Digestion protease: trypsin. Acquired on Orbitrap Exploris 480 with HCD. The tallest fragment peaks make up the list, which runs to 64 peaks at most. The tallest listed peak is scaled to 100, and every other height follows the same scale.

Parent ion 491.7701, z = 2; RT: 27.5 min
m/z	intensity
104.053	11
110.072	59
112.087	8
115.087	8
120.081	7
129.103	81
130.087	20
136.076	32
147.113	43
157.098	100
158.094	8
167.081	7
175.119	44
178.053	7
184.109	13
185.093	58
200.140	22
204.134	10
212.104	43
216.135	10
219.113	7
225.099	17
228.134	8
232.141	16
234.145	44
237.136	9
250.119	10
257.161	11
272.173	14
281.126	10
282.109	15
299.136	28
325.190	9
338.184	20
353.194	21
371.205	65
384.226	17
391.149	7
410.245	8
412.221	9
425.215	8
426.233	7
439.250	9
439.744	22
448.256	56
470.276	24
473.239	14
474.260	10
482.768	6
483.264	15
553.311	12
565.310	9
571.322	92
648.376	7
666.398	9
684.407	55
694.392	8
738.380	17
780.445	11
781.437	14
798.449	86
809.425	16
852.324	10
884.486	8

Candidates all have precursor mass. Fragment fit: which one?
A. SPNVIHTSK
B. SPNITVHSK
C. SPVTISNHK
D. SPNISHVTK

B fits best. Per candidate, the matched b and y ions number 7 for A, 11 for B, 4 for C and 8 for D.

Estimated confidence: 99%
Fragment assignments:
110.072 → immonium H
129.103 → y1-H2O
130.087 → y1-NH3
147.113 → y1
157.098 → a2
167.081 → b2-H2O
184.109 → internal PN-CO
185.093 → b2
200.140 → internal NI-CO
212.104 → internal PN
216.135 → y2-H2O
225.099 → internal HS
228.134 → internal NI
234.145 → y2
237.136 → internal VH
281.126 → b3-H2O
282.109 → b3-NH3
299.136 → b3
325.190 → internal PNI
338.184 → internal TVH
353.194 → y3-H2O
371.205 → y3
384.226 → a4
412.221 → b4
425.215 → internal TVHS
426.233 → internal PNIT
439.250 → y8-H2O^2+
439.744 → y8-NH3^2+
448.256 → y8^2+
470.276 → y4
482.768 → precursor-H2O^2+
553.311 → y5-H2O
571.322 → y5
666.398 → y6-H2O
684.407 → y6
780.445 → y7-H2O
798.449 → y7